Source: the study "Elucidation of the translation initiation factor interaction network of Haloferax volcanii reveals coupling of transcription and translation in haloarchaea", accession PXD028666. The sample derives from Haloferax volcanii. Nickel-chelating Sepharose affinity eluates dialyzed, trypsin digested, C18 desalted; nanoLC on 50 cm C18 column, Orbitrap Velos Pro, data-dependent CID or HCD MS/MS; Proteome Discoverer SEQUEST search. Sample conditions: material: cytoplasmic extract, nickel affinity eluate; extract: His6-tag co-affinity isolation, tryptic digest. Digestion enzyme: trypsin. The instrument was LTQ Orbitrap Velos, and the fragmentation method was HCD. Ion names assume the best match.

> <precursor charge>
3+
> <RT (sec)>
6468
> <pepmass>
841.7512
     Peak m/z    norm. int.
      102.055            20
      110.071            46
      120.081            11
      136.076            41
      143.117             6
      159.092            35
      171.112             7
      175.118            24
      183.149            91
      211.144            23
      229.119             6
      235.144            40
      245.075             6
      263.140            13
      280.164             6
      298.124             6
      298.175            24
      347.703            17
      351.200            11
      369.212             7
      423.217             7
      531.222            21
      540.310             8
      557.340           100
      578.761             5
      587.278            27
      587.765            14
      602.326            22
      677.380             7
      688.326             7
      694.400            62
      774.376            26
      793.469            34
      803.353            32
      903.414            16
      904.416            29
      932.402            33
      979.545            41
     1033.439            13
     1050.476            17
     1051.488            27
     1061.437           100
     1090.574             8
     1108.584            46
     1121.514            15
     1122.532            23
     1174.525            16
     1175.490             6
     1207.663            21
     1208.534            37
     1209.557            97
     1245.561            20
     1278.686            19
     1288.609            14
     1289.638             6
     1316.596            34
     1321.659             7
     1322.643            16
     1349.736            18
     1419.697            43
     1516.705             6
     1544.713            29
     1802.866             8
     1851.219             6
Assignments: 175.12 -> y1 | 557.34 -> y5 | 694.40 -> y6 | 347.70 -> y6++ | 793.47 -> y7 | 979.55 -> y8 | 1108.58 -> y9 | 1207.66 -> y10 | 1278.69 -> y11 | 1349.74 -> y12 | 587.28 -> b5 | 688.33 -> b6 | 803.35 -> b7 | 932.40 -> b8 | 1061.44 -> b9 | 531.22 -> b9++ | 1174.53 -> b10 | 587.77 -> b10++ | 1245.56 -> b11 | 1316.60 -> b12 | 1544.71 -> b14 | 540.31 -> y5-NH3 | 677.38 -> y6-NH3 | 1090.57 -> y9-H2O | 578.76 -> b10-H2O++ | 1033.44 -> a9 | 1288.61 -> a12 | 1516.71 -> a14 | 143.12 -> internal AV-CO | 171.11 -> internal AV | 229.12 -> internal DI | 245.08 -> internal DE | 423.22 -> internal WVH | 102.06 -> imm(E) | 110.07 -> imm(H) | 159.09 -> imm(W)
Top hit: SRDIDTDEELAAVEWVHPTAIR
Conf.: high, 99%
Could also be: none
PTMs: none | Mass error: -3.3 ppm | Bonds covered: 14 of 21 | Precursor neutral mass: 2522.232 Da